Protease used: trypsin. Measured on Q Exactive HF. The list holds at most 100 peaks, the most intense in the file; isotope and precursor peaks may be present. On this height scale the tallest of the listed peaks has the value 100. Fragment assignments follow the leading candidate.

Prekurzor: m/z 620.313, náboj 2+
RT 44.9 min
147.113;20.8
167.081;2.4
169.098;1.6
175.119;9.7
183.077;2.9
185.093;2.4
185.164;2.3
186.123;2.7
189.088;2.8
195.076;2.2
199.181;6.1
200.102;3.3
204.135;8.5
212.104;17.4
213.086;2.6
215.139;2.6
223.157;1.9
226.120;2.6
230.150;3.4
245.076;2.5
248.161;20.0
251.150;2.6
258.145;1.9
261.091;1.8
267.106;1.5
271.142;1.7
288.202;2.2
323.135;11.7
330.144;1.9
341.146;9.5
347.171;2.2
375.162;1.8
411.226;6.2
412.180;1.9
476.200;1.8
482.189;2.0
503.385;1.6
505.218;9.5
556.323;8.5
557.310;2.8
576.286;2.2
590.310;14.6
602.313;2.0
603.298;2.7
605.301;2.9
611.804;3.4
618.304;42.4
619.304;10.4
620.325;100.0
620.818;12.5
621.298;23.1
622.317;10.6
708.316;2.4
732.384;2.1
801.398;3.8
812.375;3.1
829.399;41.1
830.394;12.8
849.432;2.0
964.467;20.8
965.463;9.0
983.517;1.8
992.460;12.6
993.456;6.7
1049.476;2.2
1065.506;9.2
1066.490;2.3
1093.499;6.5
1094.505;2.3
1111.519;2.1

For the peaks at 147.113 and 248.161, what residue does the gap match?
gap=101.048; residue=threonine (T); residue mass=101.048

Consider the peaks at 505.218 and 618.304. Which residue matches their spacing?
gap=113.086; residue=leucine or isoleucine (L/I); residue mass=113.084

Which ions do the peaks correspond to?
- y1, 147.113
- y2, 248.161
- y3, 411.226
- y5, 622.317
- b4, 505.218
- b5, 618.304
- b7, 829.399
- b8, 992.460
- b9, 1093.499
- y2-H2O, 230.150
- y5-NH3, 605.301
- y9-H2O, 1065.506
- y9-NH3, 1066.490
- b7-NH3, 812.375
- a5, 590.310
- a8, 964.467
- parent-NH3^2+, 611.804
- PN internal, 212.104
- TL internal, 215.139
- b5 isotope, 619.304
- a8 isotope, 965.463
- b8 isotope, 993.456
- b9 isotope, 1094.505

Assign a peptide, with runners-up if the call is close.
RSC(+57.02)TLPNYTK
Confidence: 0.99

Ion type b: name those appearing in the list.
b4, b5, b7, b8 and b9.

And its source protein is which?
Structural maintenance of chromosomes flexible hinge domain-containing protein 1 (SMCHD1, A6NHR9), residues 1708 to 1717.